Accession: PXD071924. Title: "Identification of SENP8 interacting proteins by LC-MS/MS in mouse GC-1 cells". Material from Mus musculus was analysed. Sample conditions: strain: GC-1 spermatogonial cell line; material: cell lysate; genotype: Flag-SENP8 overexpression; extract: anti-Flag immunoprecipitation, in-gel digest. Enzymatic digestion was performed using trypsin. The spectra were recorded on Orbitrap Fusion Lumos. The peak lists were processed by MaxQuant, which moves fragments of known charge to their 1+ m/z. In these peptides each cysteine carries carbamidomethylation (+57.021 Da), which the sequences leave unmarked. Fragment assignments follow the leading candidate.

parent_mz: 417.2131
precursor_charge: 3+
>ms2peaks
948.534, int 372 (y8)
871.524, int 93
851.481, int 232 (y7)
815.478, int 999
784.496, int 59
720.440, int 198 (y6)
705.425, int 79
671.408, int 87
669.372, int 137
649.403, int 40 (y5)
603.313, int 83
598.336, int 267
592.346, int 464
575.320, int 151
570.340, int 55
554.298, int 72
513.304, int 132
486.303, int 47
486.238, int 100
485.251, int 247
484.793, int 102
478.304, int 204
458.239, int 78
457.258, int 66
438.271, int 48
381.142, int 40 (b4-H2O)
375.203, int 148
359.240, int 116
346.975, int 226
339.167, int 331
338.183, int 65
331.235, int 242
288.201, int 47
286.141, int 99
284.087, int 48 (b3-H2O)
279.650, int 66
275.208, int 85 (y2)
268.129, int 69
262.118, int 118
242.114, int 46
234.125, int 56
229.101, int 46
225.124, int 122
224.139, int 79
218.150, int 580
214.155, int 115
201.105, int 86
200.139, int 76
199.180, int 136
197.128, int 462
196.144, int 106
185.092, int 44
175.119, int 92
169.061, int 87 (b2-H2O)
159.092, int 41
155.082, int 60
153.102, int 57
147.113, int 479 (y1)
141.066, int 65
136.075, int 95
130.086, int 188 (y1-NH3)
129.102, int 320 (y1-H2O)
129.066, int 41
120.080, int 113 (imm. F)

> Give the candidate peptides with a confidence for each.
{"EGDPMANFIKK": "high"}

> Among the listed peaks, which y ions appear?
y1, y2, y5, y6, y7 and y8.

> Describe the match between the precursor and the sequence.
The expected m/z is 417.2130, making the error +0.2 ppm.

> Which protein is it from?
BUD13 homolog (Bud13, Q8R149), residues 559 to 569.

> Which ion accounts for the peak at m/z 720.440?
The identity of the m/z 720.440 peak is y6: the last 6 residues (ANFIKK), charge 1+.